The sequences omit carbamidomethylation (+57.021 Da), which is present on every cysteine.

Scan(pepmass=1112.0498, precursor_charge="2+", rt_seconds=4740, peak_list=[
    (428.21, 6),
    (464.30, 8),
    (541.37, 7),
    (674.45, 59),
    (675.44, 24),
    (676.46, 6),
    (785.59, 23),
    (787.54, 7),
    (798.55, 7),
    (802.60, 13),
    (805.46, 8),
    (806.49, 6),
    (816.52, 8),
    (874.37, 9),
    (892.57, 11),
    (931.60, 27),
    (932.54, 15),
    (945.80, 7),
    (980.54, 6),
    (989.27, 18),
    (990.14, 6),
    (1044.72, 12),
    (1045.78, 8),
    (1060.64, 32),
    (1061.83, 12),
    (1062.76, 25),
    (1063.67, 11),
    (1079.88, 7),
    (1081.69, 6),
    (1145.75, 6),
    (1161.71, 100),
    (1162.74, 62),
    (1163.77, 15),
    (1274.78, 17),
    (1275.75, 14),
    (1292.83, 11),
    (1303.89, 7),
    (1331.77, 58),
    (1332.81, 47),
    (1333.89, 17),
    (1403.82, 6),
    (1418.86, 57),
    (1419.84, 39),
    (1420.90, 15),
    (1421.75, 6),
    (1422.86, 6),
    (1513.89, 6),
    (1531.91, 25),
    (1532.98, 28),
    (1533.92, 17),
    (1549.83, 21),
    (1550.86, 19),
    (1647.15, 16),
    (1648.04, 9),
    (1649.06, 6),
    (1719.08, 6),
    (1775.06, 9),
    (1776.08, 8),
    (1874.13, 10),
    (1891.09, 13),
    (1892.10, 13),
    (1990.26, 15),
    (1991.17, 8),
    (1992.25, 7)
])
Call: VFSN[+0.9840]GADLSGITEEQPLMVSK
Confidence: highly likely, 85%
Other possibilities: none found
Monoisotopic mass: 2222.0777 Da
Share of listed intensity explained: 74%
Backbone bonds with an ion: 14 of 20
Observed mass: 2222.085 Da
Residues the ladder does not order: V1-F2, G5-D7, P16-L17, V19-K21
Assigned peaks: y4 464.30, y6 or b7-18 674.45, y7-17 785.59, b8-18 787.54, y7 802.60, b8 805.46, b9-18 874.37, b9 892.57, y8 931.60, y18(2+) 945.80, y19(2+) 989.27, b11-18 1044.72, b11-18 13C 1045.78, y9 1060.64, y9 13C 1061.83, y20(2+) or b11 1062.76, b12-18 1145.75, y10 1161.71, y10 13C 1162.74, y11 1274.78, y11 13C 1275.75, b13 1292.83, y12 1331.77, y12 13C 1332.81, b14-18 1403.82, y13 1418.86, y13 13C 1419.84, b14 1421.75, b14 13C 1422.86, y14-18 1513.89, y14 1531.91, b15 1549.83, b15 13C 1550.86, y17 1775.06, y17 13C 1776.08, b18 1891.09, b18 13C 1892.10

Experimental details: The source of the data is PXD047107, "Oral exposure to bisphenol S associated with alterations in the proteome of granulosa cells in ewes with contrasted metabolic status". Origin (species): Ovis aries. The sample: strain: Ile-de-France; material: granulosa cells from preovulatory follicles; fraction: gel band 2. Cleavage enzyme: trypsin. The mass spectrometer used for acquisition was LTQ Orbitrap Velos. Fragment m/z values are accurate only to about 0.5.